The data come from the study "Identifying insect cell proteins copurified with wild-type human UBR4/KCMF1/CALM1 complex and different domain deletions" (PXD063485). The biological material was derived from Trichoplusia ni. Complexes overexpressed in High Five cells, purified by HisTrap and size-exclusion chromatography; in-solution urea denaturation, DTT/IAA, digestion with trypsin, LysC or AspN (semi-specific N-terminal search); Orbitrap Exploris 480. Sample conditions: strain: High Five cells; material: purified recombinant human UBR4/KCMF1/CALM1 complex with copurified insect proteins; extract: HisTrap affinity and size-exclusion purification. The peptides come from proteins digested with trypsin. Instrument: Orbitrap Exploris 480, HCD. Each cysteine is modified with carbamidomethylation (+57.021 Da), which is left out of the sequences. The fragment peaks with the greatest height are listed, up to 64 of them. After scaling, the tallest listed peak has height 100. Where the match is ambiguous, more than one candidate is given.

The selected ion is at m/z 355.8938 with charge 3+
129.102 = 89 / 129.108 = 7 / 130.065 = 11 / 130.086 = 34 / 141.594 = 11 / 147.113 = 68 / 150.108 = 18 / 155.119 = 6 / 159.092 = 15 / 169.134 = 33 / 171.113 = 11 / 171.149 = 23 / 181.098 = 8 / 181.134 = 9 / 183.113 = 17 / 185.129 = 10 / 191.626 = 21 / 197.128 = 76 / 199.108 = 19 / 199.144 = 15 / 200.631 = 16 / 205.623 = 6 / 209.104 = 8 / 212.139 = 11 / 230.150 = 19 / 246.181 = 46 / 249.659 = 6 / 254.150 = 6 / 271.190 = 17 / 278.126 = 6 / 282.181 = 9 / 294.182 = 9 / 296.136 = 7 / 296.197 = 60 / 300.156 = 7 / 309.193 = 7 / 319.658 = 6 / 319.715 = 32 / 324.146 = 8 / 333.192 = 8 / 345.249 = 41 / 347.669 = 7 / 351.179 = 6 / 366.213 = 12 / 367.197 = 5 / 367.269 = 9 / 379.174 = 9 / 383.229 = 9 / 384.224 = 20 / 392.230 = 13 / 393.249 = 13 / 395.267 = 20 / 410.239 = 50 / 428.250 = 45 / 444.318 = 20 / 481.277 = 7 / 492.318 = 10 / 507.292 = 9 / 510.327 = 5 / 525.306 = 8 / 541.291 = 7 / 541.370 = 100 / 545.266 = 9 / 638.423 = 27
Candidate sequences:
* KTPTPPVVVK (confidence 99%)
Precursor mass error: +0.2 ppm
Share of listed intensity explained: 75%
Bonds covered: 7 of 9
Protein match: Protein 4.1 homolog isoform X1 (LOC113494423, A0A7E5VJS5)
Position in protein: 2730-2739
Taxon: Trichoplusia ni
Measured neutral mass: 1064.660 Da
Assignments: {"y1": 147.113, "y2": 246.181, "y3": 345.249, "y4": 444.318, "y5": 541.370, "y5++": 271.190, "y6": 638.423, "y6++": 319.715, "b2": 230.150, "b4": 428.250, "b5": 525.306, "y1-H2O": 129.102, "y1-NH3": 130.086, "b2-H2O": 212.139, "b3-H2O": 309.193, "b4-H2O": 410.239, "b4-H2O++": 205.623, "b5-H2O": 507.292, "b5-H2O++": 254.150, "internal-PV-CO": 169.134, "internal-TP-CO": 171.113, "internal-VV-CO": 171.149, "internal-TP-H2O": 181.098, "internal-PV": 197.128, "internal-TP": 199.108, "internal-VV": 199.144, "internal-PPV": 294.182, "internal-PVV": 296.197, "internal-TPT": 300.156, "internal-PPVV": 393.249, "internal-PVVV": 395.267, "internal-PPVVV": 492.318}